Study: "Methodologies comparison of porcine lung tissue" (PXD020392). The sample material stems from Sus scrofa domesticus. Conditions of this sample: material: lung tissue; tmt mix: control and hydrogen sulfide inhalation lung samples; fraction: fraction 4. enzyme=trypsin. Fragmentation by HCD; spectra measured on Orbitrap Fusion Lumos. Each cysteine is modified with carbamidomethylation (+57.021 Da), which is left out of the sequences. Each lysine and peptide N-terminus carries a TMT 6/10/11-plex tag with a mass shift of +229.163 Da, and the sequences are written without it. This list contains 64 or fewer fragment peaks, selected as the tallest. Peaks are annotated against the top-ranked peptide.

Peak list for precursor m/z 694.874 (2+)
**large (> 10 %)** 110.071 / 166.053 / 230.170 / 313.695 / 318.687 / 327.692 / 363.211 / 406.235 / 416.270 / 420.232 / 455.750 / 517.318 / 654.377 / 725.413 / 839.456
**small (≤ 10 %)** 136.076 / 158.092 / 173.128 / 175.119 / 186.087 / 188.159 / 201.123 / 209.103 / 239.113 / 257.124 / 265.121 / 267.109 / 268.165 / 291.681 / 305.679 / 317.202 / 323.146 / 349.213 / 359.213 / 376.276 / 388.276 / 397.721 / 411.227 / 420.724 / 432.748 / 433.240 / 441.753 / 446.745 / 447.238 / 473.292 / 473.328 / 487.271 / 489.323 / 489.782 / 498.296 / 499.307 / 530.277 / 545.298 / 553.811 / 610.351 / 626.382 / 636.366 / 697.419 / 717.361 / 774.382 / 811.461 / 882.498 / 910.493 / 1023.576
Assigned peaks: 166.053 -> y1 +M[Oxidation], 265.121 -> y2 +V, 317.202 -> b1 +S, 416.270 -> b2 +V, 517.318 -> b3 +T, 654.377 -> b4 +H, 725.413 -> b5 +A, 363.211 -> b5²⁺, 839.456 -> b6 +N, 420.232 -> b6²⁺, 910.493 -> b7 +A, 455.750 -> b7²⁺, 1023.576 -> b8 +L, 201.123 -> y2-CH4SO, 717.361 -> y7-H2O, 499.307 -> b3-H2O, 636.366 -> b4-H2O, 411.227 -> b6-H2O²⁺, 446.745 -> b7-H2O²⁺, 447.238 -> b7-NH3²⁺, 553.811 -> b9-H2O²⁺, 388.276 -> a2, 489.323 -> a3, 626.382 -> a4, 697.419 -> a5, 811.461 -> a6, 882.498 -> a7, 158.092 -> AN-CO internal, 186.087 -> AN internal, 209.103 -> HA internal, 239.113 -> TH internal, 257.124 -> ANA internal, 323.146 -> HAN internal, 110.071 -> imm(H), 230.170 -> tag ion
First choice: SVTHANALTVM[Oxidation] (firm, 99%)
Formula: C56[13C]4H102N15[15N]O19S; Monoisotopic mass: 1387.7332 Da; Intensity explained: 67%; Bond coverage: 10 of 10; Precursor neutral mass: 1387.733 Da